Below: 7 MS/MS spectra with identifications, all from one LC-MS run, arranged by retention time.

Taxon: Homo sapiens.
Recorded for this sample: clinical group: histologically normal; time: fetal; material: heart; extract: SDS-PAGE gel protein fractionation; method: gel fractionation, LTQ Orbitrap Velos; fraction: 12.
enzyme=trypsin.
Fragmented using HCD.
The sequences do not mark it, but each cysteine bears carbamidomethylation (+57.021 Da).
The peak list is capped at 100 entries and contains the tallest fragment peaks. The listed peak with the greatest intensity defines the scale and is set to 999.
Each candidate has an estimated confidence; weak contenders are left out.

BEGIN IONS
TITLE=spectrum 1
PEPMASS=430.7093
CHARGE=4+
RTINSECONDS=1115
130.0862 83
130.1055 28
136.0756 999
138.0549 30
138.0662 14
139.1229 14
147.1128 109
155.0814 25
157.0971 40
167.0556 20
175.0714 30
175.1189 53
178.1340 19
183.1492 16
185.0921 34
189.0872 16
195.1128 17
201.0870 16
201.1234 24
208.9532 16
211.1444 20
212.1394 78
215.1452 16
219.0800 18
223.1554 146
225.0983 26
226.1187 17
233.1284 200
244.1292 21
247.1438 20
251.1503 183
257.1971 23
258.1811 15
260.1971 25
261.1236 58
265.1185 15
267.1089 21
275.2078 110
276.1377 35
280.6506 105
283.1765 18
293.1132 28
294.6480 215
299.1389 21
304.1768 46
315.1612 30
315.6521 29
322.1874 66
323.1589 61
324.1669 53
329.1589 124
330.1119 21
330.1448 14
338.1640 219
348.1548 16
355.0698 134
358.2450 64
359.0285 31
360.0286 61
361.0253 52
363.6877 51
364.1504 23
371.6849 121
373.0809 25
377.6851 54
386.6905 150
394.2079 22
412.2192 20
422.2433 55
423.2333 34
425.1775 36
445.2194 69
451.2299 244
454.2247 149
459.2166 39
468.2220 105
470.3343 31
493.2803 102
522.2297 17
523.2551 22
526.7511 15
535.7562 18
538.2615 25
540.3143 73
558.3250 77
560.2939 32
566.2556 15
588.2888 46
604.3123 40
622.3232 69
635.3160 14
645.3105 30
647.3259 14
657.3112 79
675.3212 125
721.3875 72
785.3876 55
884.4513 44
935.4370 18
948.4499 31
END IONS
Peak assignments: immonium Y = 136.0756, b4 = 451.2299, b6++ = 338.1640, b5++ = 294.6480, int(PY-CO) = 233.1284, b2 = 251.1503, b7++ = 386.6905, a2 = 223.1554, b6 = 675.3212, b6-H2O++ = 329.1589, y2 = 275.2078, y1 = 147.1128, b8++ = 468.2220, y4 = 493.2803, y1-NH3 = 130.0862, b6-H2O = 657.3112, y5-CH4SO = 558.3250, y6-CH4SO = 721.3875, y5 = 622.3232, b3 = 322.1874, y3-CH4SO = 358.2450, int(PY) = 261.1236, y6 = 785.3876, y3 = 422.2433, b7-H2O++ = 377.6851, b5 = 588.2888, b3-H2O = 304.1768, y7-CH4SO = 884.4513, y5-H2O = 604.3123, int(SP-CO) = 157.0971, b8-H2O++ = 459.2166, int(AEHS) = 425.1775, int(M(+15.99)K) = 276.1377, int(SP) = 185.0921, a4 = 423.2333, a5 = 560.2939, y7 = 948.4499, int(YE) = 293.1132, int(HS) = 225.0983, y2-H2O = 257.1971, int(YEA) = 364.1504, y8++ = 523.2551, int(EH) = 267.1089, y4++ = 247.1438, int(AM(+15.99)) = 219.0800, b8 = 935.4370, b4++ = 226.1187, y4-CH4SO++ = 215.1452, int(AE) = 201.0870, int(SPY) = 348.1548, int(YE-CO) = 265.1185, y2-NH3 = 258.1811, a6 = 647.3259, int(SPY-H2O) = 330.1448
Best candidate: HLAEHSPYYEAM(+15.99)KK
Match probability: 0.99
Mass error: -0.3 ppm
Order not shown by the fragments: H1-L2

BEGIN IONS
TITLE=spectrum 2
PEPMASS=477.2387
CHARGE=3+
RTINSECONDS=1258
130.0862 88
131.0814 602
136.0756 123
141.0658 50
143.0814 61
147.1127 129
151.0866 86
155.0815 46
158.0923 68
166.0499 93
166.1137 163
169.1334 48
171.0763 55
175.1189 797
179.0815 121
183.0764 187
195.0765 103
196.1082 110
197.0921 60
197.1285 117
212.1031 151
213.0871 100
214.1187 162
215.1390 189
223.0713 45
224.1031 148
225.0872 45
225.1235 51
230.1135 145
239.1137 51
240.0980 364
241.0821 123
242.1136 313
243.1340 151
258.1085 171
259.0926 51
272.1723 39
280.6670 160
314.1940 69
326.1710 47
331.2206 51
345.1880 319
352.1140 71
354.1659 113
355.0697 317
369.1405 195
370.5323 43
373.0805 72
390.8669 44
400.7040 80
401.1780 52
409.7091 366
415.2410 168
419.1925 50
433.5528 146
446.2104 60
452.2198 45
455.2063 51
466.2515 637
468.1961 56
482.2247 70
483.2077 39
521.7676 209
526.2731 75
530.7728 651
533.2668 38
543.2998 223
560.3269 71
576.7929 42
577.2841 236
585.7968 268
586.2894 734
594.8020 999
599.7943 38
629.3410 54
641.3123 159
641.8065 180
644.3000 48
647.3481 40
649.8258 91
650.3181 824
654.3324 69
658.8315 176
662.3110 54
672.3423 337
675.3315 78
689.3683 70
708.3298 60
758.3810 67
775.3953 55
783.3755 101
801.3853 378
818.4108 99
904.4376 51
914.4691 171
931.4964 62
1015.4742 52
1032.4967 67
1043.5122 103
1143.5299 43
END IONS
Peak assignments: y9++ = 594.8020, y10-NH3++ = 650.3181, y1 = 175.1189, y9-NH3++ = 586.2894, y8++ = 530.7728, y7++ = 466.2515, y6-NH3 = 801.3853, y6++ = 409.7091, int(QE-H2O) = 240.0980, y5-NH3 = 672.3423, y5++ = 345.1880, b2 = 242.1136, y9-H2O++ = 585.7968, y4-NH3 = 543.2998, y8-H2O++ = 521.7676, int(EL-CO) = 215.1390, y10++ = 658.8315, int(QE) = 258.1085, y7-NH3 = 914.4691, y3-NH3 = 415.2410, y2++ = 166.1137, a2 = 214.1187, y4++ = 280.6670, int(QT-H2O) = 212.1031, int(EL) = 243.1340, b2-H2O = 224.1031, int(QT) = 230.1135, int(EE-H2O) = 241.0821, y8-NH3 = 1043.5122, y6 = 818.4108, y10-H2O++ = 649.8258, y6-H2O++ = 400.7040, y4 = 560.3269, y5 = 689.3683, y2-NH3 = 314.1940, y1-NH3 = 158.0923, y7 = 931.4964, y2 = 331.2206, int(EE) = 259.0926, int(EL-H2O) = 225.1235, b2-NH3 = 225.0872
Best candidate: (+42.01)-AQQELEEQTRR
Match probability: 0.99
Mass error: -1.0 ppm
Order not shown by the fragments: Q8-T9

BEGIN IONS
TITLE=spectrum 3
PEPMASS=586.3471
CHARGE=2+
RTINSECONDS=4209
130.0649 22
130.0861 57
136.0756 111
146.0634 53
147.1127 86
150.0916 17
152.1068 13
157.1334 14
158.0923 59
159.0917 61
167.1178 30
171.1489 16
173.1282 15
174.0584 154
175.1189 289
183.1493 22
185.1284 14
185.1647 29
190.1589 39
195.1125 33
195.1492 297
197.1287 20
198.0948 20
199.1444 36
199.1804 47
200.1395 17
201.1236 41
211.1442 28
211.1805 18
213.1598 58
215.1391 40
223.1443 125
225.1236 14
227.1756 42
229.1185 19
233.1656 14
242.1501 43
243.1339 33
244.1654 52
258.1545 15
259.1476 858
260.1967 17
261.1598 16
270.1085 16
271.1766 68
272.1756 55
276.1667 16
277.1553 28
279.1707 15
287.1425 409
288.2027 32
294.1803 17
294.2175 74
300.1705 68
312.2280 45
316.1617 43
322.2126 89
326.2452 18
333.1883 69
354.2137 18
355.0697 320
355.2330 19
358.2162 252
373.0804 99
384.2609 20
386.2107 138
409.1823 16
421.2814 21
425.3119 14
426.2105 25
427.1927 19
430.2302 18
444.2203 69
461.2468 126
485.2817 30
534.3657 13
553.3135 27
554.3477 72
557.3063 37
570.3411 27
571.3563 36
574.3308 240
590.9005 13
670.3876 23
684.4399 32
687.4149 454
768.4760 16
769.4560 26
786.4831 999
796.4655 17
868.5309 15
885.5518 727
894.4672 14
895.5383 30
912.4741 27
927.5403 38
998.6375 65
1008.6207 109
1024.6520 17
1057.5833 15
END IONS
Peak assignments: y7 = 786.4831, a2 = 259.1476, y8 = 885.5518, y6 = 687.4149, b2 = 287.1425, y1 = 175.1189, a3 = 358.2162, y5 = 574.3308, b1 = 174.0584, b3 = 386.2107, y4 = 461.2468, y3 = 333.1883, y4-NH3 = 444.2203, y9 = 998.6375, y1-NH3 = 158.0923, int(LV) = 213.1598, a1 = 146.0634, int(LL-CO) = 199.1804, int(LVV) = 312.2280, int(LQ) = 242.1501, y3-NH3 = 316.1617, int(LL) = 227.1756, y5-NH3 = 557.3063, int(VV) = 199.1444, b4 = 485.2817, int(LV-CO) = 185.1647, y7-NH3 = 769.4560, y6-NH3 = 670.3876, int(LLQ) = 355.2330, int(VLL) = 326.2452, y2 = 276.1667, int(VV-CO) = 171.1489, y7-H2O = 768.4760, y2-H2O = 258.1545, y8-NH3 = 868.5309, int(LVVL) = 425.3119
Best candidate: (+42.01)-MLVVLLQGTR
Match probability: 0.99
Mass error: +0.2 ppm
Order not shown by the fragments: none

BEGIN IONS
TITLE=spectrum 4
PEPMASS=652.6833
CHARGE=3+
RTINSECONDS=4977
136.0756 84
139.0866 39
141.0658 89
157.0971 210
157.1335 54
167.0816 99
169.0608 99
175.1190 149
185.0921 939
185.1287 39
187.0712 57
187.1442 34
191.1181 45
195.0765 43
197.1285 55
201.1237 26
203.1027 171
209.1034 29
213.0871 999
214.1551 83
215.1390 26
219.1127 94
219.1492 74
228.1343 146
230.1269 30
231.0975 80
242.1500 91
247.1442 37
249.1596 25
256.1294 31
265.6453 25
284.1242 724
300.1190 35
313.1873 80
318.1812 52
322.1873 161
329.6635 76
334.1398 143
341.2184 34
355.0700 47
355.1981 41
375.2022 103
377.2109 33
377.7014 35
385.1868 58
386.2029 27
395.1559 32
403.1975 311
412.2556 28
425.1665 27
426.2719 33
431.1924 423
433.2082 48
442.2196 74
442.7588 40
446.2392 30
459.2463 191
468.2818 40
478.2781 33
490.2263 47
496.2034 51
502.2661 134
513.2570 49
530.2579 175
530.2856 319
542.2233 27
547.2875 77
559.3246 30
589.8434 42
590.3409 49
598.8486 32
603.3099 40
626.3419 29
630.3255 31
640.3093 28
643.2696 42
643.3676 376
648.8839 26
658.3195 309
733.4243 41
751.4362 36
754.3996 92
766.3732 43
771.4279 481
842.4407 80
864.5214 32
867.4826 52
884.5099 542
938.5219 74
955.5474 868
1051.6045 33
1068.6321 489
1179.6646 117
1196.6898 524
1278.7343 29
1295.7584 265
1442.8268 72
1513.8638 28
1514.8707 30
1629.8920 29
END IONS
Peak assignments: b2-H2O = 213.0871, int(SP) = 185.0921, y8 = 955.5474, int(PDA) = 284.1242, y7 = 884.5099, y10 = 1196.6898, y9 = 1068.6321, y6 = 771.4279, int(PDAF) = 431.1924, y5 = 643.3676, y4 = 530.2856, int(PDAFVQ) = 658.3195, y11 = 1295.7584, int(SP-CO) = 157.0971, y3 = 459.2463, int(PDAFV) = 530.2579, a2 = 203.1027, y2 = 322.1873, y1 = 175.1190, int(VQ) = 228.1343, int(DAF) = 334.1398, y10-NH3 = 1179.6646, int(FVQ) = 375.2022, int(SP-H2O) = 167.0816, int(AF) = 219.1127, y6-NH3 = 754.3996, int(QI) = 242.1500, int(QI-CO) = 214.1551, b2 = 231.0975, int(QIA) = 313.1873, y8-NH3 = 938.5219, y3-NH3 = 442.2196, int(FV-CO) = 219.1492, y12 = 1442.8268, int(DA) = 187.0712, int(IA-CO) = 157.1335, y7-NH3 = 867.4826, int(AFV) = 318.1812, b5-H2O = 496.2034, y4-NH3 = 513.2570, y10-NH3++ = 590.3409, int(DAFV) = 433.2082, int(AF-CO) = 191.1181, b6-H2O = 643.2696, y7++ = 442.7588, int(IA) = 185.1287, int(FV) = 247.1442, y6-NH3++ = 377.7014, int(SPD) = 300.1190, int(VQI) = 341.2184, y9-NH3 = 1051.6045, int(QIAL) = 426.2719, y8++ = 478.2781, y10++ = 598.8486, int(AFVQ) = 446.2392, y13 M+1 = 1514.8707, y3++ = 230.1269, y5-NH3 = 626.3419, int(AH) = 209.1034, y11-NH3 = 1278.7343, int(VQIA) = 412.2556, y13 = 1513.8638, b4-H2O = 425.1665, y4++ = 265.6453
Best candidate: (+42.01)-TSPDAFVQIALQLAHFR
Match probability: 0.99
Mass error: +0.8 ppm
Order not shown by the fragments: T1-S2, P3-D4

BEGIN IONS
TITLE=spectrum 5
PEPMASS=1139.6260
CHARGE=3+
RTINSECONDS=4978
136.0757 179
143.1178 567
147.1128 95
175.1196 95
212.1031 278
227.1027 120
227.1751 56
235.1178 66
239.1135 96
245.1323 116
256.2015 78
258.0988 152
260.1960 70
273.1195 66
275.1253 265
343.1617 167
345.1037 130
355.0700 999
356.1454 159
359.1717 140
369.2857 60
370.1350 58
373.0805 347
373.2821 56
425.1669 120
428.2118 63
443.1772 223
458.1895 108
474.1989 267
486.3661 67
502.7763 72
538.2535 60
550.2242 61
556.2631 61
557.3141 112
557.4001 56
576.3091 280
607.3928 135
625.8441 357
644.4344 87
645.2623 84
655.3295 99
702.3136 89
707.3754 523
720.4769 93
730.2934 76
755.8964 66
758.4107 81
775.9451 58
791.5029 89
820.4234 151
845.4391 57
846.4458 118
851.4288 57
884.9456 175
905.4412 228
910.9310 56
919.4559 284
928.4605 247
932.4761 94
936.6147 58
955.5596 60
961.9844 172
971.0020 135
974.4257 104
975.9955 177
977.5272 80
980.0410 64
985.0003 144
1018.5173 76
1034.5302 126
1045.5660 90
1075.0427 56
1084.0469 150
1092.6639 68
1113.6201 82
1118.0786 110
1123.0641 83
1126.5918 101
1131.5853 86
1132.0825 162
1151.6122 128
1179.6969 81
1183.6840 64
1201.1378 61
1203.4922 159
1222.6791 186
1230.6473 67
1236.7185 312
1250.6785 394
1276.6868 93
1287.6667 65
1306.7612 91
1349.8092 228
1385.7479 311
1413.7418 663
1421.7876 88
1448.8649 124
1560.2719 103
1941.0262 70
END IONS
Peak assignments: b11 = 1413.7418, b5 = 707.3754, b10 = 1250.6785, b10++ = 625.8441, y12 = 1236.7185, a11 = 1385.7479, b15-H2O++ = 919.4559, b9++ = 576.3091, b2 = 275.1253, b15++ = 928.4605, y13 = 1349.8092, int(PEES) = 443.1772, a10 = 1222.6791, immonium Y = 136.0757, b16-H2O++ = 975.9955, b14++ = 884.9456, int(PEE) = 356.1454, b13++ = 820.4234, b16++ = 985.0003, b9 = 1151.6122, b17++ = 1034.5302, y14 = 1448.8649, int(PEESLV) = 655.3295, y1 = 147.1128, y7 = 791.5029, y6 = 644.4344, y11 = 1179.6969, b8++ = 502.7763, y2 = 260.1960, y10 = 1092.6639, y4 = 486.3661, b12++ = 755.8964, int(PEESL) = 556.2631, y3 = 373.2821, y5 = 557.4001
Best candidate: HHYLRPSLFVYPEESLVIGSSTLFSALLIK
Match probability: 0.99
Mass error: +0.5 ppm
Order not shown by the fragments: Y3-R5, P6-L8, S21-L23

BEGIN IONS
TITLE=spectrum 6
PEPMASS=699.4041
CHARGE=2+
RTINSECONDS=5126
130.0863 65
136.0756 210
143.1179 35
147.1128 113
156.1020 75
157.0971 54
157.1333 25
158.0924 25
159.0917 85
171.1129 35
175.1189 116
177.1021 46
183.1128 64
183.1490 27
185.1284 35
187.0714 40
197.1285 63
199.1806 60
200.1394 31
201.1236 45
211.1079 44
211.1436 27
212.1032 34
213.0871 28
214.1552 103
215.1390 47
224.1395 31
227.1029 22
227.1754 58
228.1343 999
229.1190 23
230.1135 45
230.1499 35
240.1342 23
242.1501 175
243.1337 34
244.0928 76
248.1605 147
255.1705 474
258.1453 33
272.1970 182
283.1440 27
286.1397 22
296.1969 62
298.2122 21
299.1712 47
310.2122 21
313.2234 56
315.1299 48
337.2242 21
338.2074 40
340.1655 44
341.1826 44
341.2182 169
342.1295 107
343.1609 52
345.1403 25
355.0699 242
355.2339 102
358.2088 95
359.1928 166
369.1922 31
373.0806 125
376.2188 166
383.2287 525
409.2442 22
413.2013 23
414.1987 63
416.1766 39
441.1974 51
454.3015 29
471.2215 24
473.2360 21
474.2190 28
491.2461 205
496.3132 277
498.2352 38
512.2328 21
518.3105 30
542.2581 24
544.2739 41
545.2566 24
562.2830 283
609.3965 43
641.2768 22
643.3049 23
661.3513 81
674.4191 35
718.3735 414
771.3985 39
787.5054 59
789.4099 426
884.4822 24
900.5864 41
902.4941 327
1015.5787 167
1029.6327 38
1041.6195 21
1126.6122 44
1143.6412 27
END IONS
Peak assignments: int(VQ) = 228.1343, b3 = 383.2287, b2 = 255.1705, y8 = 789.4099, y7 = 718.3735, y9 = 902.4941, y5 = 562.2830, b4 = 496.3132, y4 = 491.2461, int(QL) = 242.1501, int(VQL) = 341.2182, y10 = 1015.5787, y3-NH3 = 359.1928, y3 = 376.2188, y2 = 248.1605, y1 = 147.1128, int(QL-CO) = 214.1552, a3 = 355.2339, y3-H2O = 358.2088, y6 = 661.3513, int(DQ) = 244.0928, b1 = 156.1020, y1-NH3 = 130.0863, int(VADQ) = 414.1987, a2 = 227.1754, int(GV) = 157.0971, int(GVAD) = 343.1609, int(ADQ) = 315.1299, int(AGVA) = 299.1712, int(QT) = 230.1135, y11-NH3 = 1126.6122, b5 = 609.3965, y5-H2O = 544.2739, int(AD) = 187.0714, y8-H2O = 771.3985, int(ADQT) = 416.1766, int(VA) = 171.1129, int(VA-CO) = 143.1179, y2-H2O = 230.1499, int(LA) = 185.1284, int(QT-H2O) = 212.1032, int(VQ-CO) = 200.1394, int(VQLL) = 454.3015, y4-NH3 = 474.2190, y11 = 1143.6412, int(DQT) = 345.1403, int(LA-CO) = 157.1333, y5-NH3 = 545.2566, y9-H2O = 884.4822, int(VAD) = 286.1397, y4-H2O = 473.2360, int(LLA) = 298.2122
Best candidate: (+42.01)-IVQLLAGVADQTK
Match probability: 0.99
Mass error: +0.8 ppm
Order not shown by the fragments: none

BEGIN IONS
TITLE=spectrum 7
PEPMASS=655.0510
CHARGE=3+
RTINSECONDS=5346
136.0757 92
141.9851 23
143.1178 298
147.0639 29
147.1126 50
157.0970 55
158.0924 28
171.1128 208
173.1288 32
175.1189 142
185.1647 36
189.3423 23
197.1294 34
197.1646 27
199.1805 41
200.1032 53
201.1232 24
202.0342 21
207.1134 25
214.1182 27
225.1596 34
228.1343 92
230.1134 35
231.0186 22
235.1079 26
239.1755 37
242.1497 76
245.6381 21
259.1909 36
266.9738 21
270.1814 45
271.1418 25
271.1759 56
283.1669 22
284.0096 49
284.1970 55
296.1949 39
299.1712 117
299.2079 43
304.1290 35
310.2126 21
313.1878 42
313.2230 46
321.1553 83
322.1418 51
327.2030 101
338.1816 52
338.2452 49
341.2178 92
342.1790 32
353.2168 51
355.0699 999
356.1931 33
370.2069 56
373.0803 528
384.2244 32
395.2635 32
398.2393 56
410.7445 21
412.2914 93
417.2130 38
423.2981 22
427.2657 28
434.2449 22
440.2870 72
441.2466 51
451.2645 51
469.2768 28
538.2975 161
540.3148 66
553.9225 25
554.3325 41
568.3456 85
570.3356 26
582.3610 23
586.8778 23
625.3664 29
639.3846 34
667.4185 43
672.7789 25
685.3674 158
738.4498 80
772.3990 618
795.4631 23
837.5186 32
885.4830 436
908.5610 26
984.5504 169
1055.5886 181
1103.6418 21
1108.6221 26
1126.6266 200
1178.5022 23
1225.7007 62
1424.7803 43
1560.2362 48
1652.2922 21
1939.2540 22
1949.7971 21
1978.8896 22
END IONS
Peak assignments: y6 = 772.3990, y7 = 885.4830, a2 = 143.1178, b2 = 171.1128, y10 = 1126.6266, y9 = 1055.5886, y8 = 984.5504, y4 = 538.2975, y5 = 685.3674, y1 = 175.1189, int(VGAA) = 299.1712, int(VVGA) = 327.2030, a5 = 412.2914, int(VGA) = 228.1343, immonium Y = 136.0757, b4 = 341.2178, y2-NH3 = 321.1553, b9 = 738.4498, int(AAV) = 242.1497, b5 = 440.2870, y11 = 1225.7007, int(GV) = 157.0970, b3 = 284.1970, int(GAA) = 200.1032, y2 = 338.1816, int(SFS) = 322.1418, y3 = 451.2645, a4 = 313.2230, int(LGV) = 270.1814, b8 = 667.4185, y14 = 1424.7803, int(GVVG) = 313.1878, int(SFS-H2O) = 304.1290, b10 = 837.5186, int(LS-CO) = 173.1288, y1-NH3 = 158.0924, int(SF) = 235.1079, b11 = 908.5610, y10-H2O = 1108.6221, int(SF-CO) = 207.1134, int(LS) = 201.1232
Best candidate: GLLGVVGAAVAAVLSFSLYR
Match probability: 0.99
Mass error: +0.5 ppm
Order not shown by the fragments: G1-L2, G7-A8